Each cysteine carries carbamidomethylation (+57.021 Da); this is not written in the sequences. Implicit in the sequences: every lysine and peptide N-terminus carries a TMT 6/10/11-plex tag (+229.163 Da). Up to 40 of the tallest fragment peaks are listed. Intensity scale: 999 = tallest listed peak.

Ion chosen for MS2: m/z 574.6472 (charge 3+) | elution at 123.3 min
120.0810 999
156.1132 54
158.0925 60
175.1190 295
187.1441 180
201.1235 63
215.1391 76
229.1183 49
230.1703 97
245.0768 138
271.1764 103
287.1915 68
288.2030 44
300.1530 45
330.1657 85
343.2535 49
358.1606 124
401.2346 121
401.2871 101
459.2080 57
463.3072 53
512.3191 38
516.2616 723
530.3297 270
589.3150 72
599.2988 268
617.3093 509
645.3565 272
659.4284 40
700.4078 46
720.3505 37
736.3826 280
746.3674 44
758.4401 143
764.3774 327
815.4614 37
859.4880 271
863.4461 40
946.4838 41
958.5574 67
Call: GNDTFVTLDEILR
Certainty: 99%
Next best: -
Modified residues: only the fixed ones; Intensity explained: 94%; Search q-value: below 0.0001; Organism: Homo sapiens; Order not fixed by the main ion series: none
Annotation:
175.1190  y1
288.2030  y2
401.2871  y3
530.3297  y4
645.3565  y5
758.4401  y6
859.4880  y7
958.5574  y8
287.1915  b1
401.2346  b2
516.2616  b3
617.3093  b4
764.3774  b5
863.4461  b6
158.0925  y1-NH3
271.1764  y2-NH3
512.3191  y4-H2O
599.2988  b4-H2O
746.3674  b5-H2O
946.4838  b7-H2O
589.3150  a4
736.3826  a5
187.1441  internal-TL-CO
201.1235  internal-VT
215.1391  internal-TL
229.1183  internal-LD
245.0768  internal-DE
330.1657  internal-TLD
358.1606  internal-LDE
459.2080  internal-TLDE
120.0810  Imm-F
230.1703  cleaved tag

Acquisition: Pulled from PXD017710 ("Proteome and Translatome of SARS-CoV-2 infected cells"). The sample material stems from Homo sapiens. Conditions of this sample: run type: fraction series; material: cells; fraction: 3. Peptides were generated by digestion with trypsin. Setup: Q Exactive HF, HCD.